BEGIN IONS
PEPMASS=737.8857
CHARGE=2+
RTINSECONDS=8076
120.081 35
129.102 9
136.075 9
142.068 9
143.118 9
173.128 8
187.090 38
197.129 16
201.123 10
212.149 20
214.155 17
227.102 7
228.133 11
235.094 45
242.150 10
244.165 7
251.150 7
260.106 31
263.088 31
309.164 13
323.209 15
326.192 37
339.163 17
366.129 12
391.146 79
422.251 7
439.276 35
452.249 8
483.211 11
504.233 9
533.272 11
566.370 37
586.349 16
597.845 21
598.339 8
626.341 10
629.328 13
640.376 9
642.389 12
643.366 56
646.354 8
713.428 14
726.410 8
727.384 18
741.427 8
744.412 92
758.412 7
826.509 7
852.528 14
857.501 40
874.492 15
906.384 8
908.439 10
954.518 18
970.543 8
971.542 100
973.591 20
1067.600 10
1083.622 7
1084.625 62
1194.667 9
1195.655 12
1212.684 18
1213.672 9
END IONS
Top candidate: MMQINLTGFLNGK[Label:13C(6)15N(2)]
P(correct): 0.99
Theoretical neutral mass: 1473.7563 Da; Precursor mass error: +0.3 ppm; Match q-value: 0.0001; Source protein: Serine/arginine repetitive matrix protein 1 (SRRM1, Q8IYB3); Taxon: Homo sapiens; Precursor neutral mass: 1473.757 Da; Residues whose order the peaks leave open: G12-K13
Labelled peaks: y2 = 212.15, y3 = 326.19, y4 = 439.28, y5 = 586.35, y6 = 643.37, y7 = 744.41, y8 = 857.50, y9 = 971.54, y10 = 1084.63, y11 = 1212.68, b2 = 263.09, b3 = 391.15, b4 = 504.23, y3-NH3 = 309.16, y4-NH3 = 422.25, y6-NH3 = 626.34, y7-H2O = 726.41, y7-NH3 = 727.38, y9-NH3 = 954.52, y10-NH3 = 1067.60, y11-H2O = 1194.67, y11-NH3 = 1195.66, y11-H2O++ = 597.85, y11-NH3++ = 598.34, a2 = 235.09, internal QI-CO = 214.16, internal IN = 228.13, internal QI = 242.15, internal MQ = 260.11, imm F = 120.08

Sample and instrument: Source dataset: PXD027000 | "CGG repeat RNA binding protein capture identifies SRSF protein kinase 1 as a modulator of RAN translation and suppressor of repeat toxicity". Sample origin: Homo sapiens. The study captures proteins bound to CGG repeat RNA inside cells to find regulators of repeat-associated non-AUG (RAN) translation in FXTAS. HEK293T cells were SILAC-labelled, with light cells expressing a PP7-tagged AUG-nLuc control RNA, medium cells a CGG100 repeat RNA and heavy cells a GGGGCC70 repeat RNA. Tagged RNAs were pulled down via FLAG-tagged PP7 coat protein under basal conditions or after thapsigargin-induced stress, in two independent experiments. Protein digestion was performed with trypsin. How were the spectra acquired? On Orbitrap Fusion, using HCD.